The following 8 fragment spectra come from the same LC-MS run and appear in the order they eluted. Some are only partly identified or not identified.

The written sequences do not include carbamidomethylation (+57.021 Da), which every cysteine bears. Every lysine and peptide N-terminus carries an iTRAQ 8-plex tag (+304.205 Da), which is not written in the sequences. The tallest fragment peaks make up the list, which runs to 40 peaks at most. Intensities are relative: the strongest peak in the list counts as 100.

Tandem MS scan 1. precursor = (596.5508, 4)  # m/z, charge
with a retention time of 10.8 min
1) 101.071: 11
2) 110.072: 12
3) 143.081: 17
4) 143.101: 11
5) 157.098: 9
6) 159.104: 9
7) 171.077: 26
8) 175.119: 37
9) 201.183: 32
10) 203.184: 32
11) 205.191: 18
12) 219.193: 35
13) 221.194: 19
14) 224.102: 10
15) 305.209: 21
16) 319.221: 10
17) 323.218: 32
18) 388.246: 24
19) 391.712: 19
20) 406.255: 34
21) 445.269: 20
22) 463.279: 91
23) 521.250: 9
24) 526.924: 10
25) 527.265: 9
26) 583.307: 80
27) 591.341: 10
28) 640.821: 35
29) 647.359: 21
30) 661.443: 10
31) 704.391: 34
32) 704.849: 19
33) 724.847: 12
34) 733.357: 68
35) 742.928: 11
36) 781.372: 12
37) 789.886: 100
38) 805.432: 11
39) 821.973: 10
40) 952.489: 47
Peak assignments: y1 = 175.12; y8^2 = 391.71; y10 = 952.49; y12^2 = 583.31; y13^2 = 640.82; y14^2 = 704.85; y15^2 = 733.36; y16^2 = 789.89; y16^3 = 526.92; b1 = 406.26; b2 = 463.28; b4 = 647.36; b5 = 704.39; b6 = 805.43; y15-NH3^2 = 724.85; y16-NH3^2 = 781.37; b2-H2O = 445.27; internal P[+15.9949]G-CO = 143.08; internal VG = 157.10; internal P[+15.9949]G = 171.08; imm. Q = 101.07
Potential peptides:
#1 TGPSGTP[+15.9949]GQDGRP[+15.9949]GP[+15.9949]P[+15.9949]GPVGAR, 35%
#2 TGPSGTP[+15.9949]GQDGRP[+15.9949]GPP[+15.9949]GP[+15.9949]VGAR, 35%
Measured neutral mass: 2382.174 Da

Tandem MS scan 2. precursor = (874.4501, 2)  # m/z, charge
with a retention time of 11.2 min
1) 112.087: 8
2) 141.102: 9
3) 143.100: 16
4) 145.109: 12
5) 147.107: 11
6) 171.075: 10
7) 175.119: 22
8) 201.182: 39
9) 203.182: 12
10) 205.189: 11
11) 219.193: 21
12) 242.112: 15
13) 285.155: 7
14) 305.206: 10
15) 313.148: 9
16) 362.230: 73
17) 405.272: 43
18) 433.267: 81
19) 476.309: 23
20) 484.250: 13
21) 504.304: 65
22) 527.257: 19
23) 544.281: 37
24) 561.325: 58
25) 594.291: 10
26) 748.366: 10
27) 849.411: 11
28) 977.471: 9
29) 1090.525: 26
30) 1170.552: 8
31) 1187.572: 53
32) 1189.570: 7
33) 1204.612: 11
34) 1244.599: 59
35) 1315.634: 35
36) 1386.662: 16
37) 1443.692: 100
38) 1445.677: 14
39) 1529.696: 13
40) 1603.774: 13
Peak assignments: y1 = 175.12; y6 = 544.28; y8 = 748.37; y9 = 849.41; y11 = 977.47; y12 = 1090.53; y13 = 1187.57; y13^2 = 594.29; y14 = 1244.60; y15 = 1315.63; y16 = 1386.66; b1 = 362.23; b2 = 433.27; b3 = 504.30; b4 = 561.33; b11 = 1204.61; y6-NH3 = 527.26; y13-NH3 = 1170.55; a2 = 405.27; a3 = 476.31; internal P[+15.9949]G = 171.08; internal P[+15.9949]GA = 242.11; internal P[+15.9949]GAA = 313.15; imm. R-NH3 = 112.09
Potential peptides:
#1 GAAGPP[+15.9949]GATGFP[+15.9949]GAAGR, 75%
Measured neutral mass: 1746.886 Da

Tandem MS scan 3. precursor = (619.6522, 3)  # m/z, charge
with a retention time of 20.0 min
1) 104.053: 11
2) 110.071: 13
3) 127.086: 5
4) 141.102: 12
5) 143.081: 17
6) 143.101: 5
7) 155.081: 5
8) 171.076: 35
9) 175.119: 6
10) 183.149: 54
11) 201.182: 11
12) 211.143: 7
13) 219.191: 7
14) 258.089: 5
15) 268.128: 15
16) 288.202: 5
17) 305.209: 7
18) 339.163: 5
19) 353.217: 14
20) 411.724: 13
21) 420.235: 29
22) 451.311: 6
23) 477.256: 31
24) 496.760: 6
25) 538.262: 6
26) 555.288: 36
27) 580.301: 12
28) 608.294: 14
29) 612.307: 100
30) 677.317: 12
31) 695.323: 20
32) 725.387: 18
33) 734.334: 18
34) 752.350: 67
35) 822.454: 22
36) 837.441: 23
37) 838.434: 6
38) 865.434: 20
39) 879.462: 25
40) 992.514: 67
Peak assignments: y1 = 175.12; y5 = 555.29; y6 = 612.31; y7 = 725.39; y8 = 822.45; y8^2 = 411.72; y9 = 879.46; y10 = 992.51; y10^2 = 496.76; b1 = 420.24; b2 = 477.26; b3 = 608.29; b4 = 695.32; b5 = 752.35; b6 = 865.43; y5-NH3 = 538.26; b4-H2O = 677.32; b5-H2O = 734.33; a3 = 580.30; a6 = 837.44; internal GP-CO = 127.09; internal P[+15.9949]G-CO = 143.08; internal GP = 155.08; internal P[+15.9949]G = 171.08; internal PI-CO = 183.15; internal PI = 211.14; internal P[+15.9949]GP = 268.13; imm. M = 104.05; intact tag = 305.21
Potential peptides:
#1 DGMSGLP[+15.9949]GPIGP[+15.9949]P[+15.9949]GPR, 35%
#2 DGMSGLP[+15.9949]GPIGPP[+15.9949]GP[+15.9949]R, 35%
Measured neutral mass: 1855.935 Da

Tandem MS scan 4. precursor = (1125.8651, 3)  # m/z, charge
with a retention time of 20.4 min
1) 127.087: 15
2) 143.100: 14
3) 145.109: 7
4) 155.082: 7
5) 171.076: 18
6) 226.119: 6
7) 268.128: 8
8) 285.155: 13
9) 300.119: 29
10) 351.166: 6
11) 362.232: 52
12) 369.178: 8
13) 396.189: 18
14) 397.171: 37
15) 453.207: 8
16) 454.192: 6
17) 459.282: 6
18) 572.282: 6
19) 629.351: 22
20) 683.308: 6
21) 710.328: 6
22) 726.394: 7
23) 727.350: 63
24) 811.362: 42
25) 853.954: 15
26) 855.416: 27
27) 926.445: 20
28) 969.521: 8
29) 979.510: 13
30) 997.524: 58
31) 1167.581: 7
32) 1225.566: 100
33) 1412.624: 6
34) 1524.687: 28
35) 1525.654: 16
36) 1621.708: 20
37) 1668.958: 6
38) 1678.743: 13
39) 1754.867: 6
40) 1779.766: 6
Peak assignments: y7 = 727.35; y9 = 855.42; y10 = 926.45; y13 = 1225.57; y16 = 1524.69; y17 = 1621.71; y17^2 = 811.36; y18 = 1678.74; y19 = 1779.77; b1 = 362.23; b2 = 459.28; b4 = 629.35; b5 = 726.39; b8 = 997.52; b10 = 1167.58; b16 = 1754.87; y7-NH3 = 710.33; b8-H2O = 979.51; a8 = 969.52; internal GP-CO = 127.09; internal GP = 155.08; internal P[+15.9949]G = 171.08; internal PQ = 226.12; internal PP[+15.9949]G = 268.13; internal P[+15.9949]GE = 300.12; internal PP[+15.9949]GE = 397.17; internal P[+15.9949]GPQG = 453.21
Potential peptides:
#1 GPP[+15.9949]GPP[+15.9949]GTP[+15.9949]GPQGFTGPP[+15.9949]GEP[+15.9949]GEAGAPGPM[+15.9949]GPR, 35%
Measured neutral mass: 3374.573 Da

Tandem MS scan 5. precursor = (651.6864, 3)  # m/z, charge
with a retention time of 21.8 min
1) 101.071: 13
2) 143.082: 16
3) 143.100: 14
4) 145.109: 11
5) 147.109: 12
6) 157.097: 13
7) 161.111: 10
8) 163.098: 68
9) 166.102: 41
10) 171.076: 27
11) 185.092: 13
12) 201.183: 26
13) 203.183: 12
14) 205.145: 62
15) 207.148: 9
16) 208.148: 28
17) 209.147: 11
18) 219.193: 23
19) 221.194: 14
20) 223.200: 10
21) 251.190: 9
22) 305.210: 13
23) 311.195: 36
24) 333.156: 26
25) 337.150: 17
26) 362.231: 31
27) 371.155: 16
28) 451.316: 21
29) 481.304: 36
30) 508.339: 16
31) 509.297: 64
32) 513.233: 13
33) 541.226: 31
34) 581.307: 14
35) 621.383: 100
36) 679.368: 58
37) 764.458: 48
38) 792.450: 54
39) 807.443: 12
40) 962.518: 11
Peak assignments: y1 = 451.32; y2 = 508.34; y3 = 621.38; y3^2 = 311.20; y5 = 807.44; y9^2 = 581.31; b1 = 362.23; b2 = 509.30; b4 = 679.37; b5 = 792.45; b7 = 962.52; a2 = 481.30; a5 = 764.46; internal P[+15.9949]G-CO = 143.08; internal PS-CO = 157.10; internal P[+15.9949]G = 171.08; internal PS = 185.09; internal PSGE = 371.16; intact tag = 305.21
Potential peptides:
#1 GFP[+15.9949]GLP[+15.9949]GPSGEP[+15.9949]GK, 75%
Measured neutral mass: 1952.037 Da

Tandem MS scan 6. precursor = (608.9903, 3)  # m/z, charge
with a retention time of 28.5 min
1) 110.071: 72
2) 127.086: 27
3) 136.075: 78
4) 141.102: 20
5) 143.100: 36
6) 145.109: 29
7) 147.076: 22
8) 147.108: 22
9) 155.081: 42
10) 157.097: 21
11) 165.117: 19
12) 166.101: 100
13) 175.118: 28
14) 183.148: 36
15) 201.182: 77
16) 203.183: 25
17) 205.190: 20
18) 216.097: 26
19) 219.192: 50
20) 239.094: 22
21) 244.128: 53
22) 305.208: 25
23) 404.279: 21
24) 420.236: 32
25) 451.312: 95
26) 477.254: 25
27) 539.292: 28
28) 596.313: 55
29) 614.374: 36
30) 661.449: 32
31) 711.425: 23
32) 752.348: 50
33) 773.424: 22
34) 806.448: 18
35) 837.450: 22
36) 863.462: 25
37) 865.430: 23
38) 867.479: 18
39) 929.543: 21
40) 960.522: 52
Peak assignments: y1 = 175.12; y5 = 539.29; y6 = 596.31; y8 = 806.45; y9 = 863.46; y10 = 960.52; b1 = 420.24; b2 = 477.25; b5 = 752.35; b6 = 865.43
Potential peptides:
#1 DGMSGLPGPIGPP[+15.9949]GPR, 65%
Measured neutral mass: 1823.949 Da

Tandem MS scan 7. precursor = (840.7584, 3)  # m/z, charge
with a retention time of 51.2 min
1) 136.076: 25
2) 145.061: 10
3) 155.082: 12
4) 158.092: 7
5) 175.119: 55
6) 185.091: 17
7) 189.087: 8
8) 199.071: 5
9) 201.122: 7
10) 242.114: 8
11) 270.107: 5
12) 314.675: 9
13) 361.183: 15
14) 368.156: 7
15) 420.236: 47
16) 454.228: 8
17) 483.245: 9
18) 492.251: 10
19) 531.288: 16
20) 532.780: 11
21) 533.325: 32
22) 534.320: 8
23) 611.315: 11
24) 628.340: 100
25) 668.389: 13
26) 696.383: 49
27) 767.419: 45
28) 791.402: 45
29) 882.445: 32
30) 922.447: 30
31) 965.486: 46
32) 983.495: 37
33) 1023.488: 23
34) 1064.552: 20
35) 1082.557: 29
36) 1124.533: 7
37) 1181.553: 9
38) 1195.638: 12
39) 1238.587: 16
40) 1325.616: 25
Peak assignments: y1 = 175.12; y3 = 361.18; y5 = 531.29; y6 = 628.34; y6^2 = 314.68; y7 = 791.40; y8 = 922.45; y9 = 1023.49; y10 = 1124.53; y11 = 1181.55; y12 = 1238.59; y13 = 1325.62; b1 = 420.24; b2 = 533.33; b3 = 696.38; b4 = 767.42; b5 = 882.45; b6 = 983.50; b7 = 1082.56; b8 = 1195.64; y1-NH3 = 158.09; y6-NH3 = 611.32; b6-H2O = 965.49; b7-H2O = 1064.55; a3 = 668.39; internal SG = 145.06; internal PG = 155.08; internal TV = 201.12; internal PGIAD = 454.23; imm. Y = 136.08
Potential peptides:
#1 DLYAN[+0.9840]TVLSGGTTMYPGIADR, 99%
Theoretical neutral mass: 2519.2521 Da | Precursor mass error: +0.5 ppm | Cleavages seen: 18 of 20 | Measured neutral mass: 2519.253 Da

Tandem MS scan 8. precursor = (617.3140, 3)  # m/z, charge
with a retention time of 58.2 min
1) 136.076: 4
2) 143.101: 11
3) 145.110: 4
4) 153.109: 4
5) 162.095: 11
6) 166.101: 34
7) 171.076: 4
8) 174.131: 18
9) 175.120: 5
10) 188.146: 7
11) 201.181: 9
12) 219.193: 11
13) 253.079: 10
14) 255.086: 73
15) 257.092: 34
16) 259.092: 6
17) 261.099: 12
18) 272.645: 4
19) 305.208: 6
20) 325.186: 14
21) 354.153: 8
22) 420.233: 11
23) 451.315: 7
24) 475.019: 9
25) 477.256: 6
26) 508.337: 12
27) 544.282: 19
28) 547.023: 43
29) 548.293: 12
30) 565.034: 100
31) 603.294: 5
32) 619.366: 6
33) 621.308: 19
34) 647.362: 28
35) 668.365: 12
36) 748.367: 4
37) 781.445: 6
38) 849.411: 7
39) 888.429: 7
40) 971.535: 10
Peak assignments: y1 = 175.12; y6 = 544.28; y6^2 = 272.65; y8 = 748.37; y9 = 849.41; b2 = 477.26; b4 = 621.31; b7 = 888.43; b4-H2O = 603.29; intact tag = 305.21
Potential peptides:
#1 GDSGPP[+15.9949]GLTGFP[+15.9949]GAAGR, 35%
Measured neutral mass: 1848.920 Da

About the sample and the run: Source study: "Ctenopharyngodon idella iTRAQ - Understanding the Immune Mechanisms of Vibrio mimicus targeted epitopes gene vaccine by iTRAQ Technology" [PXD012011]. Species of origin: Ctenopharyngodon idella. Grass carp were immunised with a targeted-epitope gene vaccine against Vibrio mimicus and the host proteome was compared with a control using iTRAQ labelling. The samples were the same as those used for RNA sequencing. The proteins were cleaved with trypsin. The data come from Q Exactive.